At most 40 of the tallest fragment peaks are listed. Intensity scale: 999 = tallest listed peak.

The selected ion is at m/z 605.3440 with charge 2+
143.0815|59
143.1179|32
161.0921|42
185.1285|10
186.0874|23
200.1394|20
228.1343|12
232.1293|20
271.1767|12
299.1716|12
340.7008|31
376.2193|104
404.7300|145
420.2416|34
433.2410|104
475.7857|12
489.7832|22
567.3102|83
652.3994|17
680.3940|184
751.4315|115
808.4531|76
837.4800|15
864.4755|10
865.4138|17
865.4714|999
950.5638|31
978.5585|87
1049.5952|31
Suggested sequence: (tmtpro)-DFLAGGIAAA
Reliability: firm, 99%
Formula: C49[13C]7H89N11[15N]2O16
Monoisotopic mass: 1208.6726 Da
Precursor error: +0.7 ppm
Bonds covered: 8 of 9
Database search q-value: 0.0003
From protein: ADP/ATP translocase 1 (Slc25a4, P48962)
Location: 11-20
Neutral mass: 1208.673 Da
Specificity: one end was not made by the enzyme
Annotated peaks: 143.08: y2-H2O+, 161.09: y2+, 185.13: LA internal, 186.09: AGG internal, 228.13: GGI internal, 232.13: y3+, 299.17: LAGG internal, 420.24: b1+, 567.31: b2+, 652.40: a3+, 680.39: b3+, 751.43: b4+, 808.45: b5+, 837.48: a6+, 865.47: b6+, 950.56: a7+, 978.56: b7+, 1049.60: b8+

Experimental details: The sample was obtained from Mus musculus. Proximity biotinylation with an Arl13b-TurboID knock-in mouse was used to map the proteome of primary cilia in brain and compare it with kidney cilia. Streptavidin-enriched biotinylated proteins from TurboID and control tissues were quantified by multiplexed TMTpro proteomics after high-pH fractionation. Cleaved with trypsin. Ion dissociation was performed by HCD.